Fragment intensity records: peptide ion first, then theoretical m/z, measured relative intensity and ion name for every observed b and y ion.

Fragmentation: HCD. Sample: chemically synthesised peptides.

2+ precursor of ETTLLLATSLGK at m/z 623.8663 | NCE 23
147.113	6	y1
204.134	7	y2
231.098	9	b2
317.218	3	y3
332.145	7	b3
404.250	12	y4
445.229	15	b4
458.297	3	y9^2
505.298	25	y5
508.821	8	y10^2
558.313	20	b5
576.335	63	y6
671.397	11	b6
689.419	100	y7
742.435	7	b7
802.503	62	y8
843.482	4	b8
915.587	16	y9
1016.635	24	y10

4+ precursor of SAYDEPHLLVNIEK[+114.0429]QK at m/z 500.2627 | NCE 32
147.113	11	y1
159.076	67	b2
275.171	18	y2
322.140	9	b3
380.222	6	y5^2
400.664	1	b7^2
437.167	4	b4
437.243	3	y6^2
457.206	7	b8^2
513.748	10	b9^2
517.309	100	y3
563.282	3	b10^2
566.209	2	b5
575.293	2	b14^3
620.304	3	b11^2
646.352	93	y4
668.391	9	y10^2
716.917	16	y11^2
759.436	29	y5
781.438	3	y12^2
800.321	2	b7
838.952	15	y13^2
873.479	25	y6
913.405	8	b8
920.484	4	y14^2
972.547	11	y7
1026.489	10	b9
1085.631	8	y8
1125.557	9	b10
1198.715	3	y9
1239.600	9	b11

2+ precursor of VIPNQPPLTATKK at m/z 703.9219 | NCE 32
147.113	13	y1
213.160	7	b2
275.208	3	y2
376.255	2	y3
428.269	6	y8^2
447.293	2	y4
548.340	4	y5
549.319	5	y10^2
552.314	2	b5
597.846	85	y11^2
654.388	3	y12^2
661.424	1	y6
746.420	1	b7
758.477	14	y7
855.530	100	y8
983.588	8	y9
1097.631	8	y10
1194.684	22	y11

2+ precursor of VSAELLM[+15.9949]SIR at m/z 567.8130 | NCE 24
175.119	19	y1
187.108	48	b2
258.145	9	b3
288.203	8	y2
374.723	11	y6^2
375.235	29	y3
387.187	29	b4
439.244	7	y7^2
474.763	45	y8^2
500.271	20	b5
518.279	23	y9^2
522.270	59	y4
613.356	10	b6
635.354	100	y5
748.439	80	y6
760.391	7	b7
847.423	2	b8
877.481	60	y7
948.518	89	y8
960.507	2	b9
1035.550	54	y9

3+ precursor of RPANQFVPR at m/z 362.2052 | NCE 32
136.589	4	y2^2
175.119	67	y1
186.124	2	y3^2
220.124	7	b4^2
254.161	34	b2
272.172	100	y2
284.154	3	b5^2
325.198	34	b3
371.240	45	y3
439.241	33	b4
518.309	34	y4
567.300	29	b5
646.367	2	y5
714.368	4	b6

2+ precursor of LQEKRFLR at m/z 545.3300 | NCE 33
175.119	100	y1
242.150	22	b2
288.203	6	y2
360.237	56	y5^2
424.759	5	y6^2
435.271	15	y3
488.788	12	y7^2
655.389	8	b5
802.457	6	b6
848.510	6	y6
915.541	28	b7

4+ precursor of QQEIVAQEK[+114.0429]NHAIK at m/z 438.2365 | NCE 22
147.113	4	y1
257.124	2	b2
260.197	2	y2
331.234	3	y3
361.196	4	y8^3
384.876	19	y9^3
386.167	7	b3
412.741	6	y6^2
417.898	12	y10^3
455.593	2	y11^3
477.262	18	y7^2
498.607	1	y12^3
499.251	39	b4
541.291	26	y8^2
576.810	100	y9^2
582.336	3	y5
598.320	17	b5
626.344	17	y10^2
669.357	3	b6
682.886	2	y11^2
747.407	2	y12^2
824.474	2	y6
953.516	2	y7

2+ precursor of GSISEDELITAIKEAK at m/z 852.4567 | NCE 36
145.061	12	b2
147.113	29	y1
218.150	35	y2
258.145	21	b3
345.177	16	b4
347.193	33	y3
474.219	4	b5
475.287	100	y4
588.372	40	y5
659.409	45	y6
718.289	10	b7
723.888	4	y13^2
760.456	98	y7
831.373	4	b8
873.540	80	y8
986.624	41	y9
1115.667	19	y10
1229.626	10	b12
1230.694	35	y11
1359.737	15	y12
1446.769	24	y13

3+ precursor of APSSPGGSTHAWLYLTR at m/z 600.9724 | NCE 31
169.097	12	b2
175.119	4	y1
256.129	4	b3
343.161	3	b4
389.251	2	y3
440.201	6	b10^2
530.290	4	y8^2
552.314	10	y4
580.814	2	y9^2
652.841	5	y11^2
665.398	12	y5
681.352	15	y12^2
729.878	100	y13^2
773.394	30	y14^2
816.910	32	y15^2
851.477	21	y6
865.436	5	y16^2
922.515	19	y7
1059.573	7	y8
1160.621	4	y9
1361.696	1	y12

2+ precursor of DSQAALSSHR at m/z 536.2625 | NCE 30
175.119	17	y1
312.178	4	y2
331.125	29	b3
399.210	12	y3
402.162	21	b4
435.233	4	y8^2
473.199	5	b5
478.749	15	y9^2
486.242	42	y4
599.326	63	y5
670.363	77	y6
741.400	100	y7
869.459	7	y8

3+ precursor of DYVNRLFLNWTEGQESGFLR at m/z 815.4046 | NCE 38
175.119	50	y1
279.098	24	b2
288.203	15	y2
435.271	3	y3
492.293	26	y4
579.325	58	y5
648.310	21	b5
708.367	38	y6
761.394	14	b6
836.426	17	y7
893.448	100	y8
908.462	32	b7
1005.471	9	b17^2
1021.547	28	b8
1022.490	62	y9
1123.538	41	y10
1135.589	59	b9
1309.617	8	y11
1321.669	4	b10